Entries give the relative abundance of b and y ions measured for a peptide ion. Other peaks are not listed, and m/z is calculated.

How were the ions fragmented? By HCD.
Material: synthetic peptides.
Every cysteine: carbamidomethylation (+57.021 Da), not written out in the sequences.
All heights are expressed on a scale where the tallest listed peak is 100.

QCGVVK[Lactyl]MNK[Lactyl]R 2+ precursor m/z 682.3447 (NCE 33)
175.119 18 y1
346.118 11 b3
375.235 7 y2
410.721 2 y5 2+
460.255 3 y6 2+
489.278 21 y3
620.318 56 y4
820.435 99 y5
919.503 100 y6
1018.571 13 y7
1075.593 68 y8

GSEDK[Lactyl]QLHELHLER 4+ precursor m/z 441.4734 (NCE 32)
145.061 68 b2
175.119 29 y1
209.126 8 y3 2+
274.103 2 b3
277.656 31 y4 2+
295.127 4 b5 2+
304.162 24 y2
311.835 9 y7 3+
323.154 1 b8 3+
334.198 30 y5 2+
349.530 6 y8 3+
389.130 2 b4
392.216 5 y9 3+
398.719 15 y6 2+
403.863 1 b10 3+
415.698 1 b7 2+
417.246 61 y3
458.921 46 y10 3+
467.249 94 y7 2+
497.263 100 y11 3+
523.791 62 y8 2+
530.258 1 b13 3+
540.278 17 y12 3+
554.305 30 y4
569.288 2 y13 3+
587.820 27 y9 2+
589.246 1 b5
667.389 20 y5
687.878 21 y10 2+
717.305 1 b6
730.362 1 b12 2+
745.392 13 y11 2+
796.431 23 y6
809.913 1 y12 2+
830.389 1 b7
933.490 9 y7
1046.574 2 y8
1174.633 1 y9
1209.575 1 b10

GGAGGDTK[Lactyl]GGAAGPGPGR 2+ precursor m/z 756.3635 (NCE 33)
175.119 26 y1
186.087 22 b3
232.140 11 y2
243.109 100 b4
300.130 12 b5
682.363 43 y8

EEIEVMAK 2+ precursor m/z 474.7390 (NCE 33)
147.113 51 y1
218.150 76 y2
259.092 23 b2
345.696 4 y6 2+
349.190 93 y3
448.259 69 y4
577.301 100 y5
690.385 50 y6
819.428 6 y7